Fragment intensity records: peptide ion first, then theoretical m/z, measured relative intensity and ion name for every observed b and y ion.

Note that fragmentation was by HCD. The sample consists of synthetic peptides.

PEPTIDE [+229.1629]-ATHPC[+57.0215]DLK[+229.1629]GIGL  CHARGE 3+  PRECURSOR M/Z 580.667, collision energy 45
132.102[3] <y1>
189.123[4] <y2>
270.161[8] <b3²⁺>
301.207[47] <b1>
302.207[5] <y3>
359.229[2] <y4>
398.702[4] <b5²⁺>
402.255[100] <b2>
415.289[9] <y6²⁺>
456.216[15] <b6²⁺>
512.758[1] <b7²⁺>
539.314[61] <b3>
716.487[11] <y5>
776.440[1] <b10²⁺>
829.571[5] <y6>
911.424[5] <b6>
944.598[4] <y7>
1104.628[4] <y8>
1201.681[1] <y9>

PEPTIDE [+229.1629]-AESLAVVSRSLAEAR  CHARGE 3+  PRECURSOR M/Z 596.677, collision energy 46
175.119[64] <y1>
246.156[100] <y2>
301.207[13] <b1>
375.199[4] <y3>
401.730[1] <y7²⁺>
430.250[21] <b2>
445.246[3] <y8²⁺>
446.236[8] <y4>
517.282[40] <b3>
559.320[6] <y5>
571.840[5] <b9²⁺>
615.356[4] <b10²⁺>
630.366[42] <b4>
636.375[1] <y12²⁺>
646.352[16] <y6>
671.898[4] <b11²⁺>
679.891[3] <y13²⁺>
701.403[48] <b5>
707.417[4] <b12²⁺>
744.412[3] <y14²⁺>
771.938[5] <b13²⁺>
800.472[15] <b6>
807.457[2] <b14²⁺>
899.540[3] <b7>

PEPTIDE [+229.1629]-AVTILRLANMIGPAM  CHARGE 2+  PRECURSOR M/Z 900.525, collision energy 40
150.058[9] <y1>
221.095[19] <y2>
301.207[100] <b1>
318.148[44] <y3>
375.170[25] <y4>
400.276[54] <b2>
501.323[55] <b3>
534.361[7] <b8²⁺>
591.382[72] <b9²⁺>
614.407[77] <b4>
656.902[43] <b10²⁺>
713.444[15] <b11²⁺>
727.492[34] <b5>
741.955[33] <b12²⁺>
790.481[9] <b13²⁺>
883.593[9] <b6>
1181.757[15] <b9>
1186.644[8] <y11>
1299.728[5] <y12>
1312.797[9] <b10>
1400.775[11] <y13>

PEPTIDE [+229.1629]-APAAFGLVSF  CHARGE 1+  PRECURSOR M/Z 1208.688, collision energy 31
253.118[2] <y2>
301.207[61] <b1>
398.260[6] <b2>
469.297[33] <b3>
540.334[67] <b4>
669.361[2] <y6>
687.403[49] <b5>
744.424[70] <b6>
857.508[100] <b7>
908.488[18] <y9>
956.577[61] <b8>
1043.609[19] <b9>

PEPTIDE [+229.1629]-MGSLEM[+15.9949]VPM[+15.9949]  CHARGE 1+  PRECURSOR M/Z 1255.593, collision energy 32
166.053[1] <y1>
263.106[19] <y2>
361.211[10] <b1>
418.232[7] <b2>
505.264[20] <b3>
618.348[24] <b4>
747.391[99] <b5>
894.426[100] <b6>
993.495[60] <b7>
1090.547[3] <b8>

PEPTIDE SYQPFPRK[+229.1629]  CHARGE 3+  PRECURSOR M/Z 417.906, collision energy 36
251.103[7] <b2>
266.692[2] <y2²⁺>
315.218[20] <y3²⁺>
376.276[42] <y1>
388.753[10] <y4²⁺>
437.279[100] <y5²⁺>
501.308[27] <y6²⁺>
582.840[5] <y7²⁺>
629.430[3] <y3>
776.498[2] <y4>
873.551[2] <y5>

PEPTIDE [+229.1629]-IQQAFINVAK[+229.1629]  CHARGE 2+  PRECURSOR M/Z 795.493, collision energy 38
343.254[42] <b1>
376.276[100] <y1>
447.313[36] <y2>
471.313[33] <b2>
546.381[17] <y3>
599.371[27] <b3>
660.424[29] <y4>
670.409[32] <b4>
773.508[17] <y5>
817.477[33] <b5>
920.577[16] <y6>
930.561[16] <b6>
991.614[12] <y7>
1044.604[19] <b7>
1119.672[6] <y8>
1143.672[9] <b8>
1247.731[12] <y9>

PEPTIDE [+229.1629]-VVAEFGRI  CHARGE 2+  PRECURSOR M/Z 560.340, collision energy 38
132.102[9] <y1>
288.203[4] <y2>
311.171[1] <y5²⁺>
329.239[65] <b1>
345.224[4] <y3>
428.307[37] <b2>
492.293[39] <y4>
494.793[25] <b7²⁺>
499.344[43] <b3>
621.336[5] <y5>
628.387[100] <b4>
692.373[16] <y6>
775.455[20] <b5>
791.441[37] <y7>
832.477[17] <b6>

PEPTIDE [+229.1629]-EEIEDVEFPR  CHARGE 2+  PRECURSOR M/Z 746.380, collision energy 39
175.119[32] <y1>
272.172[27] <y2>
359.213[27] <b1>
419.240[50] <y3>
488.255[34] <b2>
548.283[6] <y4>
601.339[20] <b3>
647.351[82] <y5>
730.382[18] <b4>
762.378[14] <y6>
845.409[100] <b5>
891.421[8] <y7>
944.477[22] <b6>
1004.505[16] <y8>
1073.520[46] <b7>
1133.547[12] <y9>
1220.588[7] <b8>